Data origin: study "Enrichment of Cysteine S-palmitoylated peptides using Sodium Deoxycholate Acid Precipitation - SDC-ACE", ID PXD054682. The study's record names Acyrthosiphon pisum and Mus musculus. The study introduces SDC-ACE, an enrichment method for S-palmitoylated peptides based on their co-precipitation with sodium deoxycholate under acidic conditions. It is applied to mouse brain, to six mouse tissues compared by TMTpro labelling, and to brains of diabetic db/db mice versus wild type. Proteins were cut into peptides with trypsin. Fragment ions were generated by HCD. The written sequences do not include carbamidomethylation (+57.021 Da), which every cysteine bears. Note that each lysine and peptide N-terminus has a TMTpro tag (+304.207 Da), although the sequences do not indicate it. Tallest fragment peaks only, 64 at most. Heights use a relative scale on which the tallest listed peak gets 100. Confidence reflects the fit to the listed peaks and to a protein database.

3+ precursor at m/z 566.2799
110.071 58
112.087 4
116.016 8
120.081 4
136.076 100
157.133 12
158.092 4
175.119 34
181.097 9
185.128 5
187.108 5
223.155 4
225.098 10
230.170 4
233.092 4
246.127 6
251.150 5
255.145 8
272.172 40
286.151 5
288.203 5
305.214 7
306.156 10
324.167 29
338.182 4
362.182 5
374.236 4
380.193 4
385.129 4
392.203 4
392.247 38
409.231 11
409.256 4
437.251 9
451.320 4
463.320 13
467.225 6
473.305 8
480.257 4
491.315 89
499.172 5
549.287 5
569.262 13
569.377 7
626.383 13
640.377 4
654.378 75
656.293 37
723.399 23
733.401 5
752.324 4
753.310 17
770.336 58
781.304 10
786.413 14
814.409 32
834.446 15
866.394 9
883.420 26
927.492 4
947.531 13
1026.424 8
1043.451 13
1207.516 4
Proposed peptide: SVYCLNSCHPR [0.99]
Molecular formula: C65[13C]7H114N20[15N]2O21S2
Error: +1.9 ppm
Backbone bonds with an ion: 10 of 10
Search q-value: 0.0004
Protein: FAST kinase domain-containing protein 2, mitochondrial (Fastkd2, Q922E6)
Neutral mass: 1695.818 Da
Labelled peaks: {"110.071": "immonium H", "112.087": "immonium R-NH3", "136.076": "immonium Y", "158.092": "y(1)-NH3", "175.119": "y(1)", "255.145": "y(2)-NH3", "272.172": "y(2)", "305.214": "whole tag", "385.129": "internal-SCH", "392.203": "y(3)-NH3", "392.247": "b(1)", "409.231": "y(3)", "463.320": "a(2)", "473.305": "b(2)-H2O", "491.315": "b(2)", "499.172": "internal-NSCH", "569.262": "y(4)", "626.383": "a(3)", "654.378": "b(3)", "656.293": "y(5)", "752.324": "y(6)-H2O", "753.310": "y(6)-NH3", "770.336": "y(6)", "786.413": "a(4)", "814.409": "b(4)", "866.394": "y(7)-NH3", "883.420": "y(7)", "927.492": "b(5)", "1026.424": "y(8)-NH3", "1043.451": "y(8)"}